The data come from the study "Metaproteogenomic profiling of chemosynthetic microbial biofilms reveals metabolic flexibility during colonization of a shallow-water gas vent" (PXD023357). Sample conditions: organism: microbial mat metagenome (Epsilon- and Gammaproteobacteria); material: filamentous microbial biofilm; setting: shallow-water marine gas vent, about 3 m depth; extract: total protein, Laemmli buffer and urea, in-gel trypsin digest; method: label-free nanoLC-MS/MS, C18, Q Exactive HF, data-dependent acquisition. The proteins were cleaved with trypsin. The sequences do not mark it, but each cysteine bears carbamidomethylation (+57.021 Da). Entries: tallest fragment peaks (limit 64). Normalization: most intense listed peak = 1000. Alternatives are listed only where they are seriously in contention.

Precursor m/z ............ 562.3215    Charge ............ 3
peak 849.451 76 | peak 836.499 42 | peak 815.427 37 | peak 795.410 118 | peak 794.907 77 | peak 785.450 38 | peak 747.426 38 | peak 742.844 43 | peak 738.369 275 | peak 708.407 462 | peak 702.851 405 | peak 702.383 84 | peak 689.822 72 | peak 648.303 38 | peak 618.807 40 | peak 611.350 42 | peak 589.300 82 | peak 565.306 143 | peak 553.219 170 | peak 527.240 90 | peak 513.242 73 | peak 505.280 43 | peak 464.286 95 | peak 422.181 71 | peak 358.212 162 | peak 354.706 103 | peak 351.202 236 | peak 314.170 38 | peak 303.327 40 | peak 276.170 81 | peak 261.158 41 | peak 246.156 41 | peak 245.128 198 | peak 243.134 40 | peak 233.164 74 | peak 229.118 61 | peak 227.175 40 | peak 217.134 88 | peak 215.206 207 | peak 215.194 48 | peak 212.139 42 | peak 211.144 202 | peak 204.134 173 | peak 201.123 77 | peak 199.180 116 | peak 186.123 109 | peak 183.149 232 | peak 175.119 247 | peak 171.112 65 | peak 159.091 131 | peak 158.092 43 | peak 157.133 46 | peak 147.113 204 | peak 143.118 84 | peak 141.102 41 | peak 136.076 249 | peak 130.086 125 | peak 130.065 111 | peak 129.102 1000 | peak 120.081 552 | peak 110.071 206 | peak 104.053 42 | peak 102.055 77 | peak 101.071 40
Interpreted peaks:
Imm-E 102.055
Imm-M 104.053
Imm-F 120.081
y1-H2O 129.102
y1-NH3 130.086
y1 147.113
y2-H2O 186.123
y2 204.134
b2-CH4SO 212.139
internal ALE 314.170
y3 351.202
y6++ 354.706
internal PFI 358.212
y4 464.286
internal PFIF 505.280
b5 589.300
y5 611.350
b6 702.383
y6 708.407
b7-CH4SO 785.450
y7 836.499
b7 849.451
ID: KM[+15.9949]ALELFKPFIFGK
Confidence: secure
Modifications: oxidation on M2; Calculated monoisotopic mass: 1683.9422 Da; Matched intensity: 46%; Cleavages seen: 9 of 13; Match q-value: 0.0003